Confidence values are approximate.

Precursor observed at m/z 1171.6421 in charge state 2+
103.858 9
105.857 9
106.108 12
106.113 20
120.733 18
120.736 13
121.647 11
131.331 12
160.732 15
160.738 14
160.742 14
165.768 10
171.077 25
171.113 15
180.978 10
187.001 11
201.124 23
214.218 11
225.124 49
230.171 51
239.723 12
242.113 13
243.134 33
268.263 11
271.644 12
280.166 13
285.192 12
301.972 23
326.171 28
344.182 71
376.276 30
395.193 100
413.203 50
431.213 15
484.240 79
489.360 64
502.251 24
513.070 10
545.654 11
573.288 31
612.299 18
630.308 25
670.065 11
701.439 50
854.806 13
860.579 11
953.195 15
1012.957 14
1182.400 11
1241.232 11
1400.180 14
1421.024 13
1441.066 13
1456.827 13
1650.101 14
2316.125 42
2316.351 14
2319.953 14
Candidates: {"[+42.0106]-SLTSAAGIISLLDEPMPDLK[+229.1629]": "90%"}
Modifications: acetylation on the N-terminus and a TMT 6/10/11-plex tag on K20; Formula: C101[13C]4H177N22[15N]O34S; Bond coverage: 9 of 19; Neutral mass: 2341.270 Da; Stretches of unproven order: S1-L2, I8-M16, P17-D18
Fragment matches: int GI 171.113 | int IS 201.124 | b2-H2O 225.124 | cleaved tag 230.171 | b2 243.134 | b3-H2O 326.171 | b3 344.182 | y1 376.276 | b4-H2O 413.203 | b4 431.213 | b5-H2O 484.240 | y2 489.360 | b5 502.251 | b6 573.288 | b7-H2O 612.299 | b7 630.308 | y4 701.439

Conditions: Sample organism: Drosophila melanogaster. The proteins were cleaved with trypsin. The spectra were recorded with HCD fragmentation.